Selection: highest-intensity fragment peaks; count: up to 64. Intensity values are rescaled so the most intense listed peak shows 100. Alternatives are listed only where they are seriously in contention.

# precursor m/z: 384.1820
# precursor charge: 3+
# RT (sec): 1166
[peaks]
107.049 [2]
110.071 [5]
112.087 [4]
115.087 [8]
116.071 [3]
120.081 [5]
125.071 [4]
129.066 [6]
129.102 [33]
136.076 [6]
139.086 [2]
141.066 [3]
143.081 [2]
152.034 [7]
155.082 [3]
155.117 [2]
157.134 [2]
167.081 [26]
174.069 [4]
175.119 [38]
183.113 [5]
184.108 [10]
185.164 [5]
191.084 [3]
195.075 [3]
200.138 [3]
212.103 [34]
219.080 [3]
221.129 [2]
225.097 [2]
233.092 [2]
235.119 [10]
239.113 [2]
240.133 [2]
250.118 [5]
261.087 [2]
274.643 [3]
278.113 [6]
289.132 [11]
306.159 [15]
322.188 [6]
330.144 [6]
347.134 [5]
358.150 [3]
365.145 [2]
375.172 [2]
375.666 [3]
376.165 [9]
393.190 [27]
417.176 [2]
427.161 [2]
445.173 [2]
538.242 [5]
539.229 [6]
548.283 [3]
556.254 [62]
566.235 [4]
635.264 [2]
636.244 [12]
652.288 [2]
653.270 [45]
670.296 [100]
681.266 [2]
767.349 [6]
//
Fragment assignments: 175.119 is y1 | 322.188 is y2 | 548.283 is y4 | 274.643 is y4²⁺ | 417.176 is y7-H2O²⁺ | 112.087 is Imm-R-NH3 | 120.081 is Imm-F
First choice: KGNGMDPEFR
Posterior probability: 90%
PTMs: none
Molecular formula: C48H75N15O16S
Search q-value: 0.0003
Order not shown by the fragments: K1-D6, P7-E8

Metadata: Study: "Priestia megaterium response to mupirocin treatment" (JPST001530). The origin of the sample is Priestia megaterium NBRC 15308 = ATCC 14581. The peptides result from digestion with trypsin. Instrument = Q Exactive.